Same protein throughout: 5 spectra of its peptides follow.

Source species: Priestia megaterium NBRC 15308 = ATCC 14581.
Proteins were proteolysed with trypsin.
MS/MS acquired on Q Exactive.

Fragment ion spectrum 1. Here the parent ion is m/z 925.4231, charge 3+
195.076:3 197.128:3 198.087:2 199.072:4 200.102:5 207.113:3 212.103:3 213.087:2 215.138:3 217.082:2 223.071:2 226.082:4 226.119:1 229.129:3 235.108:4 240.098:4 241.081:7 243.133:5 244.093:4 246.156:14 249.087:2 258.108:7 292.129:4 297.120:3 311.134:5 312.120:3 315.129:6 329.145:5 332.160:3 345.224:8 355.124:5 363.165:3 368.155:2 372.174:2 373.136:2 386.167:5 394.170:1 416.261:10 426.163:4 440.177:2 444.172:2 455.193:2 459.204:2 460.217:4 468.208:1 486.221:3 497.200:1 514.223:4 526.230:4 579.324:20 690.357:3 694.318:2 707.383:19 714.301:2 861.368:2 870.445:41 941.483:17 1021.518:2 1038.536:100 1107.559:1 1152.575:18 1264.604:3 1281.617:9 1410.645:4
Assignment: GAADAQEAFSSSELEENPAYQYAVAR, probability 99%
Fragment annotation:
195.076 3 ?
197.128 3 ?
198.087 2 ?
199.072 4 internal-SE-H2O
200.102 5 b3
207.113 3 internal-FS-CO
212.103 3 internal-NP
213.087 2 ?
215.138 3 internal-EL-CO
217.082 2 internal-SE
223.071 2 ?
226.082 4 internal-EN-H2O
226.119 1 ?
229.129 3 y2-NH3
235.108 4 internal-FS
240.098 4 internal-QE-H2O
241.081 7 ?
243.133 5 internal-EL
244.093 4 internal-EN
246.156 14 y2
249.087 2 ?
258.108 7 internal-QE
292.129 4 internal-YQ
297.120 3 b4-H2O
311.134 5 internal-AQE-H2O
312.120 3 ?
315.129 6 b4
329.145 5 internal-AQE
332.160 3 internal-PAY
345.224 8 y3
355.124 5 internal-EEN-H2O
363.165 3 internal-AYQ
368.155 2 b5-H2O
372.174 2 internal-ELE
373.136 2 internal-EEN
386.167 5 b5
394.170 1 ?
416.261 10 y4
426.163 4 ?
440.177 2 ?
444.172 2 internal-DAQE
455.193 2 internal-YQY
459.204 2 internal-SELE
460.217 4 internal-PAYQ
468.208 1 ?
486.221 3 internal-LEEN
497.200 1 b6-NH3
514.223 4 b6
526.230 4 internal-AYQY
579.324 20 y5
690.357 3 y6-NH3
694.318 2 internal-PAYQYA
707.383 19 y6
714.301 2 b8
861.368 2 b9
870.445 41 y7
941.483 17 y8
1021.518 2 ?
1038.536 100 y9
1107.559 1 ?
1152.575 18 y10
1264.604 3 y11-NH3
1281.617 9 y11
1410.645 4 ?

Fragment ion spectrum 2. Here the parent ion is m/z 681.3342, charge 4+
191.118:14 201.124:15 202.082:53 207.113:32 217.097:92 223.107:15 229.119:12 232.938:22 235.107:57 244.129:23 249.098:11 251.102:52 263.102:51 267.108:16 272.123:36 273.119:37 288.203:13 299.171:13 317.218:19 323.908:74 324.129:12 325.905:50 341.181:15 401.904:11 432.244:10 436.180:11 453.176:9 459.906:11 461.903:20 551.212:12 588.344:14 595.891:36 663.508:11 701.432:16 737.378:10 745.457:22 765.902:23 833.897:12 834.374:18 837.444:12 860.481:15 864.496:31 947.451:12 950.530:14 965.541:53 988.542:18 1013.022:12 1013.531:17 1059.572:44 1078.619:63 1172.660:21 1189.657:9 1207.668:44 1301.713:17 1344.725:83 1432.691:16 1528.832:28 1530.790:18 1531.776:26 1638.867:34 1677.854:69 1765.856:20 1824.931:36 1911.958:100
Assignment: FDYSNALSFFGEHELTYLRDAVK, probability 99%
Fragment annotation:
191.118 14 ?
201.124 15 internal-LS
202.082 53 internal-SN
207.113 32 ?
217.097 92 ?
223.107 15 internal-YS-CO
229.119 12 ?
232.938 22 ?
235.107 57 a2
244.129 23 ?
249.098 11 internal-EH-H2O
251.102 52 internal-YS
263.102 51 b2
267.108 16 internal-EH
272.123 36 ?
273.119 37 internal-SNA
288.203 13 ?
299.171 13 internal-NAL
317.218 19 y3
323.908 74 ?
324.129 12 internal-GEH
325.905 50 ?
341.181 15 ?
401.904 11 ?
432.244 10 y4
436.180 11 internal-YSNA
453.176 9 internal-GEHE
459.906 11 ?
461.903 20 ?
551.212 12 ?
588.344 14 y5
595.891 36 ?
663.508 11 ?
701.432 16 y6
737.378 10 y12++
745.457 22 ?
765.902 23 y13++
833.897 12 ?
834.374 18 ?
837.444 12 ?
860.481 15 ?
864.496 31 y7
947.451 12 ?
950.530 14 ?
965.541 53 y8
988.542 18 ?
1013.022 12 y17++
1013.531 17 y17++ 13C
1059.572 44 ?
1078.619 63 y9
1172.660 21 ?
1189.657 9 y10-H2O
1207.668 44 y10
1301.713 17 ?
1344.725 83 y11
1432.691 16 ?
1528.832 28 ?
1530.790 18 y13
1531.776 26 ?
1638.867 34 ?
1677.854 69 y14
1765.856 20 ?
1824.931 36 y15
1911.958 100 y16
Another precursor seems to contribute: DGVIQGAVEIAQDVTKLER (3+, m/z 681.04): 272.123: b3; 745.457: y6; 860.481: y7; 988.542: y8; 1059.572: y9; 1172.660: y10; 1301.713: y11; 1528.832: y14

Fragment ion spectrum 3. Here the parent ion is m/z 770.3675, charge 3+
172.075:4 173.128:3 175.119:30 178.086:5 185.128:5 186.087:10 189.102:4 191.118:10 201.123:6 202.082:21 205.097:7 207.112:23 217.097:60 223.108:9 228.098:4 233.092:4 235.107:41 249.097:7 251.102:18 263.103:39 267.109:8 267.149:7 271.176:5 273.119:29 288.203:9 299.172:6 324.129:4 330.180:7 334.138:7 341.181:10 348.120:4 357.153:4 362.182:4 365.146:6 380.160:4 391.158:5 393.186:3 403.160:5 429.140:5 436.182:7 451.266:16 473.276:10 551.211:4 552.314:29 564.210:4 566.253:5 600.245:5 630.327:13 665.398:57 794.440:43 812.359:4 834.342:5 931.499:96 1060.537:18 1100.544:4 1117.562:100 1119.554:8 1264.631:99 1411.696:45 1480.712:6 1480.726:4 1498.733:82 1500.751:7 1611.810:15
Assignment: FDYSNALSFFGEHELTYLR, probability 99%
Fragment annotation:
172.075 4 ?
173.128 3 internal-LS-CO
175.119 30 y1
178.086 5 ?
185.128 5 internal-AL
186.087 10 internal-NA
189.102 4 ?
191.118 10 ?
201.123 6 internal-LS
202.082 21 internal-SN
205.097 7 internal-FG
207.112 23 ?
217.097 60 ?
223.108 9 internal-YS-CO
228.098 4 ?
233.092 4 internal-YS-H2O
235.107 41 a2
249.097 7 internal-EH-H2O
251.102 18 internal-YS
263.103 39 b2
267.109 8 internal-EH
267.149 7 ?
271.176 5 y2-NH3
273.119 29 internal-SNA
288.203 9 y2
299.172 6 internal-NAL
324.129 4 internal-GEH
330.180 7 ?
334.138 7 internal-FGE
341.181 10 ?
348.120 4 ?
357.153 4 ?
362.182 4 ?
365.146 6 internal-YSN
380.160 4 ?
391.158 5 ?
393.186 3 ?
403.160 5 ?
429.140 5 ?
436.182 7 internal-YSNA
451.266 16 y3
473.276 10 ?
551.211 4 ?
552.314 29 y4
564.210 4 ?
566.253 5 ?
600.245 5 ?
630.327 13 ?
665.398 57 y5
794.440 43 y6
812.359 4 ?
834.342 5 ?
931.499 96 y7
1060.537 18 y8
1100.544 4 y9-NH3
1117.562 100 y9
1119.554 8 ?
1264.631 99 y10
1411.696 45 y11
1480.712 6 ?
1480.726 4 y12-H2O
1498.733 82 y12
1500.751 7 ?
1611.810 15 y13

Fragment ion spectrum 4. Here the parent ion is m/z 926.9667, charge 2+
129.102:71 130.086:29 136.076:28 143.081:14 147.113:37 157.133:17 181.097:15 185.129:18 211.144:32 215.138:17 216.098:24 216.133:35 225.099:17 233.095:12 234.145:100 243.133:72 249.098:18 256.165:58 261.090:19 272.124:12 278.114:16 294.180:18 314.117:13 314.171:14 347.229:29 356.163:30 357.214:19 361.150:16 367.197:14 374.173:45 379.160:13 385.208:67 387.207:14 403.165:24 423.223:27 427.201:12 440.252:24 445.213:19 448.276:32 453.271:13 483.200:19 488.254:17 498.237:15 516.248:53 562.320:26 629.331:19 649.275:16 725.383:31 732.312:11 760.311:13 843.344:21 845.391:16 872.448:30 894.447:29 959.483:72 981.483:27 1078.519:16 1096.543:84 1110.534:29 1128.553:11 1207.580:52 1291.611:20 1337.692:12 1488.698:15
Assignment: AAIEMLQHSFYNTLSK, probability 99%
Fragment annotation:
129.102 71 y1-H2O
130.086 29 y1-NH3
136.076 28 imm. Y
143.081 14 b2
147.113 37 y1
157.133 17 internal-AI-CO
181.097 15 ?
185.129 18 internal-AI
211.144 32 ?
215.138 17 internal-TL
216.098 24 internal-NT
216.133 35 y2-H2O
225.099 17 internal-HS
233.095 12 internal-EM-CO
234.145 100 y2
243.133 72 internal-IE
249.098 18 ?
256.165 58 b3
261.090 19 internal-EM
272.124 12 ?
278.114 16 internal-YN
294.180 18 ?
314.117 13 ?
314.171 14 internal-AIE
347.229 29 y3
356.163 30 internal-IEM-H2O
357.214 19 a4
361.150 16 internal-YNT-H2O
367.197 14 b4-H2O
374.173 45 internal-IEM
379.160 13 internal-YNT
385.208 67 b4
387.207 14 ?
403.165 24 ?
423.223 27 ?
427.201 12 ?
440.252 24 ?
445.213 19 internal-AIEM
448.276 32 y4
453.271 13 ?
483.200 19 ?
488.254 17 a5
498.237 15 b5-H2O
516.248 53 b5
562.320 26 y5
629.331 19 b6
649.275 16 ?
725.383 31 y6
732.312 11 ?
760.311 13 ?
843.344 21 ?
845.391 16 ?
872.448 30 y7
894.447 29 b8
959.483 72 y8
981.483 27 b9
1078.519 16 ?
1096.543 84 y9
1110.534 29 b10-H2O
1128.553 11 b10
1207.580 52 y10-NH3
1291.611 20 b11
1337.692 12 y11
1488.698 15 b13-H2O

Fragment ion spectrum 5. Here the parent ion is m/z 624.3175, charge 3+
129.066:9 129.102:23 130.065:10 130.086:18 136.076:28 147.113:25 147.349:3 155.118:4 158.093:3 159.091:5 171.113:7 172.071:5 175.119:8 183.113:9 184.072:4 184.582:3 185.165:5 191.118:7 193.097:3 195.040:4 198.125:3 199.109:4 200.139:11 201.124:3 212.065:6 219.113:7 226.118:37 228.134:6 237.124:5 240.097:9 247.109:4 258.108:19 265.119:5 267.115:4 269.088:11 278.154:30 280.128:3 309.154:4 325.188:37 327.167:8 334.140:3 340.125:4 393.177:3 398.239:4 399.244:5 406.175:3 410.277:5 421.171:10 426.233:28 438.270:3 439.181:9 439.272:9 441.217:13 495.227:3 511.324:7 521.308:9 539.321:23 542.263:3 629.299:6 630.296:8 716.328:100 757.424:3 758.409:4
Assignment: TPQVIFAGNNISSTYMK, probability 99%
Fragment annotation:
129.066 9 internal-AG
129.102 23 y1-H2O
130.065 10 ?
130.086 18 y1-NH3
136.076 28 imm. Y
147.113 25 y1
147.349 3 ?
155.118 4 ?
158.093 3 ?
159.091 5 ?
171.113 7 a2
172.071 5 internal-GN
175.119 8 ?
183.113 9 internal-IS-H2O
184.072 4 ?
184.582 3 ?
185.165 5 ?
191.118 7 internal-FA-CO
193.097 3 ?
195.040 4 ?
198.125 3 internal-PQ-CO
199.109 4 b2
200.139 11 internal-QV-CO
201.124 3 internal-IS
212.065 6 ?
219.113 7 internal-FA
226.118 37 internal-PQ
228.134 6 internal-QV
237.124 5 internal-TY-CO
240.097 9 ?
247.109 4 internal-TY-H2O
258.108 19 ?
265.119 5 internal-TY
267.115 4 ?
269.088 11 ?
278.154 30 y2
280.128 3 ?
309.154 4 b3-H2O
325.188 37 internal-PQV
327.167 8 b3
334.140 3 ?
340.125 4 ?
393.177 3 ?
398.239 4 a4
399.244 5 ?
406.175 3 ?
410.277 5 ?
421.171 10 ?
426.233 28 b4
438.270 3 internal-PQVI
439.181 9 internal-SSTY
439.272 9 ?
441.217 13 y3
495.227 3 ?
511.324 7 a5
521.308 9 b5-H2O
539.321 23 b5
542.263 3 y4
629.299 6 y5
630.296 8 ?
716.328 100 y6
757.424 3 b7
758.409 4 ?

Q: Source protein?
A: Glucose-6-phosphate isomerase (pgi, A0A0B6ARQ1).

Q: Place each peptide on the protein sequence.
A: FDYSNALSFFGEHELTYLR (6-24), FDYSNALSFFGEHELTYLRDAVK (6-28), AAIEMLQHSFYNTLSK (90-105), TPQVIFAGNNISSTYMK (110-126), GAADAQEAFSSSELEENPAYQYAVAR (232-257).

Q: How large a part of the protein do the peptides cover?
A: They cover 18% of the protein, 82 of its 449 residues.